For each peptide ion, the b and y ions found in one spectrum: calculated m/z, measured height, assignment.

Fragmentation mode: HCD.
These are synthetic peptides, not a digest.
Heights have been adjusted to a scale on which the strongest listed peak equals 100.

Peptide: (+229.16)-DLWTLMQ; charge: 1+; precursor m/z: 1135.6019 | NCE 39
- 147.08,5.0 = y1
- 278.12,2.0 = y2
- 345.20,100.0 = b1
- 458.28,60.0 = b2
- 644.36,33.0 = b3
- 745.41,26.0 = b4
- 858.49,6.0 = b5
- 989.53,2.0 = b6

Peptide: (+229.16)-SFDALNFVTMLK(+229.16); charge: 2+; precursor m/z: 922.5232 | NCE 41
- 317.20,22.0 = b1
- 376.28,41.0 = y1
- 464.27,9.0 = b2
- 489.36,23.0 = y2
- 579.30,100.0 = b3
- 620.40,13.0 = y3
- 650.33,45.0 = b4
- 721.45,21.0 = y4
- 763.42,27.0 = b5
- 764.43,5.0 = y11++
- 820.52,9.0 = y5
- 877.46,42.0 = b6
- 967.58,6.0 = y6
- 1024.53,21.0 = b7
- 1081.63,5.0 = y7
- 1123.60,8.0 = b8
- 1194.71,2.0 = y8
- 1224.65,5.0 = b9
- 1265.75,2.0 = y9
- 1355.69,1.0 = b10

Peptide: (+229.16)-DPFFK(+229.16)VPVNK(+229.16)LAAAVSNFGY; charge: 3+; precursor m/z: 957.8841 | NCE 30
- 182.08,11.3 = y1
- 239.10,11.3 = y2
- 345.20,91.9 = b1
- 386.17,19.4 = y3
- 500.21,4.8 = y4
- 547.33,30.6 = b5++
- 587.25,8.1 = y5
- 589.32,3.2 = b3
- 596.86,100.0 = b6++
- 645.39,3.2 = b7++
- 686.31,3.2 = y6
- 694.92,21.0 = b8++
- 736.39,3.2 = b4
- 751.94,6.5 = b9++
- 757.35,3.2 = y7
- 828.39,3.2 = y8
- 840.47,3.2 = y14++
- 930.57,12.9 = b10++
- 987.11,16.1 = b11++
- 1022.63,21.0 = b12++
- 1058.15,21.0 = b13++
- 1068.63,3.2 = y16++
- 1093.67,35.5 = b14++
- 1143.20,27.4 = b15++
- 1186.72,12.9 = b16++
- 1192.71,8.1 = b6
- 1243.74,19.4 = b17++
- 1264.23,29.0 = y19++
- 1317.27,3.2 = b18++
- 1345.79,1.6 = b19++
- 1369.77,3.2 = y11
- 1483.81,3.2 = y12
- 1679.93,9.7 = y14

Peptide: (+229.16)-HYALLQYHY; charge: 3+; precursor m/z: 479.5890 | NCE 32
- 182.08,3.0 = y1
- 184.12,6.0 = b1++
- 265.65,32.0 = b2++
- 301.17,34.0 = b3++
- 319.14,46.0 = y2
- 357.71,12.0 = b4++
- 362.18,1.0 = y5++
- 367.23,100.0 = b1
- 414.25,3.0 = b5++
- 478.28,3.0 = b6++
- 482.20,20.0 = y3
- 530.29,39.0 = b2
- 601.33,74.0 = b3
- 610.26,13.0 = y4
- 714.41,31.0 = b4
- 723.35,26.0 = y5
- 827.50,9.0 = b5
- 836.43,13.0 = y6
- 907.47,6.0 = y7
- 955.56,4.0 = b6

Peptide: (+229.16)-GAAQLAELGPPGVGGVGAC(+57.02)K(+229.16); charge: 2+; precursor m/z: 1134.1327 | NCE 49
- 287.19,40.0 = b1
- 358.23,68.0 = b2
- 376.28,12.0 = y1
- 429.27,68.0 = b3
- 536.31,13.0 = y2
- 557.32,100.0 = b4
- 607.34,4.0 = y3
- 664.36,11.0 = y4
- 670.41,36.0 = b5
- 741.45,22.0 = b6
- 763.43,2.0 = y5
- 820.45,2.0 = y6
- 870.49,13.0 = b7
- 877.48,4.0 = y7
- 976.54,1.0 = y8
- 983.57,1.0 = b8
- 1040.59,1.0 = b9
- 1130.62,1.0 = y10

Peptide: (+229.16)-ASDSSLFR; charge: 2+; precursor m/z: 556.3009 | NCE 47
- 175.12,100.0 = y1
- 301.21,20.0 = b1
- 322.19,11.0 = y2
- 388.24,12.0 = b2
- 435.27,5.0 = y3
- 503.27,71.0 = b3
- 522.30,5.0 = y4
- 590.30,44.0 = b4
- 609.34,56.0 = y5
- 677.33,56.0 = b5
- 724.36,4.0 = y6
- 790.41,8.0 = b6
- 811.39,4.0 = y7

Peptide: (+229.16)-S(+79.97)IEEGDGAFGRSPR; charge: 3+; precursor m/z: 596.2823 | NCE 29
- 175.12,3.0 = y1
- 272.17,3.0 = y2
- 286.67,1.0 = y5++
- 359.20,3.0 = y3
- 360.20,2.0 = y6++
- 397.17,5.0 = b1
- 424.23,100.0 = y8++
- 481.74,2.0 = y9++
- 510.25,15.0 = b2
- 572.33,1.0 = y5
- 574.78,12.0 = y11++
- 639.30,9.0 = b3
- 695.84,9.0 = y13++
- 714.82,1.0 = b11++
- 940.39,9.0 = b6
- 997.41,1.0 = b7
- 1068.44,1.0 = b8

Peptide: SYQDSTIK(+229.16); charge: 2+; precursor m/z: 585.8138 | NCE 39
- 251.10,12.0 = b2
- 376.28,100.0 = y1
- 489.36,48.0 = y2
- 494.19,2.0 = b4
- 590.41,29.0 = y3
- 677.44,37.0 = y4
- 792.47,38.0 = y5
- 920.53,8.0 = y6

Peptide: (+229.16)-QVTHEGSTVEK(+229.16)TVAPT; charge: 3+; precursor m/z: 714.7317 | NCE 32
- 120.07,1.1 = y1
- 217.12,100.0 = y2
- 288.16,21.7 = y3
- 348.21,33.7 = b4++
- 358.23,6.5 = b1
- 412.73,53.3 = b5++
- 441.24,46.7 = b6++
- 457.30,9.8 = b2
- 484.75,28.3 = b7++
- 535.28,25.0 = b8++
- 558.34,28.3 = b3
- 584.81,14.1 = b9++
- 649.33,19.6 = b10++
- 695.40,19.6 = b4
- 824.45,6.5 = b5
- 827.96,14.1 = b11++
- 845.53,8.7 = y6
- 878.49,23.9 = b12++
- 881.47,2.2 = b6
- 928.02,31.5 = b13++
- 963.54,42.4 = b14++
- 968.50,2.2 = b7
- 974.57,14.1 = y7
- 1069.55,1.1 = b8
- 1073.64,5.4 = y8
- 1174.69,3.3 = y9
- 1261.72,2.2 = y10
- 1297.66,1.1 = b10
- 1318.74,4.3 = y11

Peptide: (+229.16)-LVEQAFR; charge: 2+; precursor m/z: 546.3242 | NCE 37
- 175.12,100.0 = y1
- 322.19,9.0 = y2
- 343.25,57.0 = b1
- 393.22,7.0 = y3
- 442.32,46.0 = b2
- 521.28,49.0 = y4
- 571.37,82.0 = b3
- 650.33,23.0 = y5
- 699.42,95.0 = b4
- 749.39,63.0 = y6
- 770.46,86.0 = b5

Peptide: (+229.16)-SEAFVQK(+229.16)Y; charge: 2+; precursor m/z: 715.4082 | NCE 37
- 182.08,16.0 = y1
- 317.20,19.0 = b1
- 446.24,50.0 = b2
- 517.28,62.0 = b3
- 539.34,49.0 = y2
- 624.87,29.0 = b7++
- 664.35,100.0 = b4
- 667.40,46.0 = y3
- 763.42,66.0 = b5
- 766.47,20.0 = y4
- 891.48,41.0 = b6
- 913.53,29.0 = y5
- 984.57,22.0 = y6
- 1113.61,14.0 = y7

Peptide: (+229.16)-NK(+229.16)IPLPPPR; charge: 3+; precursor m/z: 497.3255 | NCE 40
- 175.12,37.0 = y1
- 233.64,6.0 = y4++
- 272.17,9.0 = y2
- 344.21,15.0 = b1
- 351.24,84.0 = b2++
- 369.22,19.0 = y3
- 407.78,96.0 = b3++
- 456.31,11.0 = b4++
- 466.28,69.0 = y4
- 512.85,100.0 = b5++
- 561.38,2.0 = b6++
- 573.88,3.0 = y8++
- 579.36,8.0 = y5
- 658.43,9.0 = b8++
- 676.41,67.0 = y6
- 701.47,7.0 = b2
- 789.50,7.0 = y7
- 814.56,6.0 = b3
- 1024.69,2.0 = b5

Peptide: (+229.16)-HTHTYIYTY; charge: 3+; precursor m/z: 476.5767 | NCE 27
- 182.08,82.0 = y1
- 283.13,21.0 = y2
- 303.17,4.0 = b3++
- 353.70,30.0 = b4++
- 435.23,100.0 = b5++
- 468.28,4.0 = b2
- 491.77,97.0 = b6++
- 573.30,18.0 = b7++
- 605.34,7.0 = b3
- 706.38,8.0 = b4
- 869.45,9.0 = b5
- 982.53,9.0 = b6